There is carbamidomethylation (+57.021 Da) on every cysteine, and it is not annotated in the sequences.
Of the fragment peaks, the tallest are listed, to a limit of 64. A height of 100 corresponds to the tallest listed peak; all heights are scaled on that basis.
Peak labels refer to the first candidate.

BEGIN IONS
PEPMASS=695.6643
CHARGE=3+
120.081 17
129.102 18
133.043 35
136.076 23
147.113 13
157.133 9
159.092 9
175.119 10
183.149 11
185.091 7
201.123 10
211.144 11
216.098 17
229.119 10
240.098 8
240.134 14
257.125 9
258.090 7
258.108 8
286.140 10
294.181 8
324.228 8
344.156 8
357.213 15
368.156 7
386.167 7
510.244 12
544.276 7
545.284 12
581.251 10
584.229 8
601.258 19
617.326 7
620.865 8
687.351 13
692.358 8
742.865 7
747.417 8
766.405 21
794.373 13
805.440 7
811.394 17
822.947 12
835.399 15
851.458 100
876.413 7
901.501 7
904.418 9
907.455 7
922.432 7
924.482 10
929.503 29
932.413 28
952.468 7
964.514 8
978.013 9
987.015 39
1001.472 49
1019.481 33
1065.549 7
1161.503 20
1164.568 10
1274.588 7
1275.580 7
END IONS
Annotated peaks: no assignments
Match: unidentified

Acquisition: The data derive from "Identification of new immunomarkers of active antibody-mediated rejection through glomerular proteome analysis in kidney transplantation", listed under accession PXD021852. The sample under study is from Homo sapiens. Experimental condition: material: laser-microdissected glomeruli from FFPE kidney allograft biopsy. Cleaved with trypsin. The data come from Orbitrap Fusion Lumos.